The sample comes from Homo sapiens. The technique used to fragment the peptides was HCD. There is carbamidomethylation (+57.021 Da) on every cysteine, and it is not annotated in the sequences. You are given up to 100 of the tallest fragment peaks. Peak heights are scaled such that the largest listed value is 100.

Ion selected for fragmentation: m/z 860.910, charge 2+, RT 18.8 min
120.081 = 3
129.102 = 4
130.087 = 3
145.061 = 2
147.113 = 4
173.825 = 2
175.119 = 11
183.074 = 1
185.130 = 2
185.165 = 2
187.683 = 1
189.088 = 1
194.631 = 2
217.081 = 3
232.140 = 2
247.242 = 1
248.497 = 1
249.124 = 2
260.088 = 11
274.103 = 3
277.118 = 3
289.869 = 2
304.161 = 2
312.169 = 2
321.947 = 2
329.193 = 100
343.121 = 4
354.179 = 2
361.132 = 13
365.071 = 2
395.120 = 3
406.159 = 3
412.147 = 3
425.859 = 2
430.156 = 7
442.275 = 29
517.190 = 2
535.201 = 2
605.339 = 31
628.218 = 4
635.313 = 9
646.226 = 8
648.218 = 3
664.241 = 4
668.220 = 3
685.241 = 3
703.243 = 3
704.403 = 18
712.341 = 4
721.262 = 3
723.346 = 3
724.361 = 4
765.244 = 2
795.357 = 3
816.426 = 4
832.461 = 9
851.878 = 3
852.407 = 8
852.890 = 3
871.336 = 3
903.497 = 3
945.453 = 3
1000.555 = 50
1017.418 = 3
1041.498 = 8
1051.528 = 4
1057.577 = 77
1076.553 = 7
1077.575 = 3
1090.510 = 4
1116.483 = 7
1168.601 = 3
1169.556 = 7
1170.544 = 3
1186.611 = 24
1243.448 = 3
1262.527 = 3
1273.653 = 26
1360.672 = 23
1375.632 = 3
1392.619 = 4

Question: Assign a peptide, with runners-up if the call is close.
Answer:
- SGDTSSEGPAQVYLPGR	near certain, 99%

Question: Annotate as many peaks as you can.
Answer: 329.193 (y3), 1057.577 (y10), 1000.555 (y9), 605.339 (y5), 442.275 (y4), 1273.653 (y12), 1186.611 (y11), 1360.672 (y13), 704.403 (y6), 361.132 (b4), 175.119 (y1), 260.088 (b3), 832.461 (y7), 852.407 (p-NH3²⁺), 646.226 (b7-H2O), 430.156 (b5-H2O), 1116.483 (b12), 664.241 (b7), 1392.619 (b14), 343.121 (b4-H2O), 1168.601 (y11-H2O), 721.262 (b8), 1017.418 (b11), 217.081 (internal DT), 871.336 (b10-H2O), 1262.527 (b13-NH3), 903.497 (y8), 703.243 (b8-H2O), 274.103 (internal GDT), 535.201 (b6), 145.061 (b2), 312.169 (y3-NH3), 517.190 (b6-H2O), 354.179 (internal GPAQ), 232.140 (y2), 189.088 (internal TS)

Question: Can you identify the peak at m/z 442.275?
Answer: m/z: 442.275 | Ion: y4 | Description: the last 4 residues (LPGR), charge 1+